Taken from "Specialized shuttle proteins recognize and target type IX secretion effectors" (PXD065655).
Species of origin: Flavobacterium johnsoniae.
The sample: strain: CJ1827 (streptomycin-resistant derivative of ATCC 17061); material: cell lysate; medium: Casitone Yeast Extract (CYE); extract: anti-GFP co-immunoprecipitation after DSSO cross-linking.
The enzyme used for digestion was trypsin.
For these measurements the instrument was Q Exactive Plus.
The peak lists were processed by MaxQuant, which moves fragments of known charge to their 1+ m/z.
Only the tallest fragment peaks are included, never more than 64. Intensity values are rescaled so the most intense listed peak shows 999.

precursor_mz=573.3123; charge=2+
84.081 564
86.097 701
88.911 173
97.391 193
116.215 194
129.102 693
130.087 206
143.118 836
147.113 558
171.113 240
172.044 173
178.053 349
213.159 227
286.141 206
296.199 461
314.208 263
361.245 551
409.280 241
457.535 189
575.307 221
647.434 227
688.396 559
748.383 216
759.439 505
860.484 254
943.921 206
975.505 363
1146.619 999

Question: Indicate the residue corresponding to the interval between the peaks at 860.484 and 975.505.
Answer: The interval measures 115.021 and matches aspartate (D), residue mass 115.027.

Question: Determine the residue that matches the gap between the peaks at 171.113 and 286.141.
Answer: Observed difference: 115.028. Matching residue: aspartate (D). Residue mass: 115.027.

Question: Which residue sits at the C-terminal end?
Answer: K (lysine).

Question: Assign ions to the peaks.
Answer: 147.113 (y_1 +K); 575.307 (y_5); 688.396 (y_6 +I); 759.439 (y_7 +A); 860.484 (y_8 +T); 975.505 (y_9 +D); 171.113 (b_2 +GL); 286.141 (b_3 +D); 129.102 (y_1-H2O); 130.087 (y_1-NH3); 143.118 (a_2); 84.081 (immonium K-NH3); 86.097 (immonium L/I)

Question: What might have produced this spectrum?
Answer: GLDTAIANDKK
P(correct): 0.99

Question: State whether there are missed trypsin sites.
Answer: The count is 1, after K10.

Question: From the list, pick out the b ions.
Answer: b2 and b3.

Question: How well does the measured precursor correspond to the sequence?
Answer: The calculated value is m/z 573.3117, and the resulting error is +1.1 ppm.